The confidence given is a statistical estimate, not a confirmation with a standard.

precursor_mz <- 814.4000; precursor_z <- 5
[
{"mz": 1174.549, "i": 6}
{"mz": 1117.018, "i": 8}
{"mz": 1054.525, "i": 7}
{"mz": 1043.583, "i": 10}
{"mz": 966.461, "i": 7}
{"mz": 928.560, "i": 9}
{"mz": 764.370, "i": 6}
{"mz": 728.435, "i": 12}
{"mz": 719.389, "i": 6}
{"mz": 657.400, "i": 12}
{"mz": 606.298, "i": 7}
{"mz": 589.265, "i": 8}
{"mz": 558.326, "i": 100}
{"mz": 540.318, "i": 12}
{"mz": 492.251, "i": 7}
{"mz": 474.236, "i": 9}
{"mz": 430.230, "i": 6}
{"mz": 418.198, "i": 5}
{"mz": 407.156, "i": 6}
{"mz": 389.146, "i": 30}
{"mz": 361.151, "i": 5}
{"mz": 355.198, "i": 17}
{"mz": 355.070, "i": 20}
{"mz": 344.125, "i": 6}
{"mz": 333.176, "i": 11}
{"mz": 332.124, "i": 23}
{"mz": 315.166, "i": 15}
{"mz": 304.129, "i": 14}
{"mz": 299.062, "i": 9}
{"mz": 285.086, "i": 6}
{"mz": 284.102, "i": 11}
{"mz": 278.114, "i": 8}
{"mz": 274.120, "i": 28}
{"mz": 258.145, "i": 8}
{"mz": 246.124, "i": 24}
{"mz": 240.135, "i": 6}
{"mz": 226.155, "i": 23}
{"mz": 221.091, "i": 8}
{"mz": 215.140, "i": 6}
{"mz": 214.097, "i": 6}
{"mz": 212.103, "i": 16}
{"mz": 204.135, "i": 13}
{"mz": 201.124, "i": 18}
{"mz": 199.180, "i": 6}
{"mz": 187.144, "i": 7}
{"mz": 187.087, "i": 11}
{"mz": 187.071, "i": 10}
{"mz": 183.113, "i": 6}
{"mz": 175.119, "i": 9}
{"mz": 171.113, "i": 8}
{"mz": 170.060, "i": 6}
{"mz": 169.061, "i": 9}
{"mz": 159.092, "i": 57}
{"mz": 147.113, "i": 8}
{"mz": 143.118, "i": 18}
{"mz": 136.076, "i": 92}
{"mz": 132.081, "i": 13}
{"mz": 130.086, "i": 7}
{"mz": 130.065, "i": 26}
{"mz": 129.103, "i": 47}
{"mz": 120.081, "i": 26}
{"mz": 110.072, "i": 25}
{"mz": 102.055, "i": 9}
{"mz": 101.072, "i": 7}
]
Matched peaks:
  147.113 y1
  204.135 y2
  333.176 y3
  558.326 y5
  657.400 y6
  728.435 y7
  928.560 y9
  1043.583 y10
  187.071 b2
  407.156 b4
  129.103 y1-H2O
  130.086 y1-NH3
  315.166 y3-H2O
  540.318 y5-H2O
  169.061 b2-H2O
  332.124 b3-H2O
  389.146 b4-H2O
  589.265 b6-H2O
  102.055 a1
  143.118 internal GL-CO
  171.113 internal GL
  183.113 internal LS-H2O
  187.144 internal TI-CO
  201.124 internal LS
  212.103 internal NP
  215.140 internal TI
  221.091 internal GY
  226.155 internal PK
  240.135 internal KE-H2O
  246.124 internal SW-CO
  258.145 internal KE
  274.120 internal SW
  278.114 internal GYG
  355.198 internal PKE
  606.298 internal PNLSGH
  110.072 imm(H)
  136.076 imm(Y)
  159.092 imm(W)
Peptide call: EGYGLSWNPNLSGHLLSASDDHTIC[Carbamidomethyl]LWDISAVPKEGK at M+1 - very likely
Formula: C180H272N48O58S
Explained intensity: 75%
Cleavages seen: 10 of 36
Taxon: Homo sapiens
Precursor neutral mass: 4066.964 Da (M+1 peak)
Order not fixed by the main ion series: E1-G2, Y3-G4, L5-W27, I29-S30, P33-K34

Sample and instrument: Sample: Homo sapiens. Recorded for this sample: material: peripheral blood mononuclear cells; treatment: inflammatory stimulation plus dexamethasone; extract: nuclear proteins; method: Q Exactive LC-MS/MS. Cleaved with trypsin. Note that fragmentation was by HCD.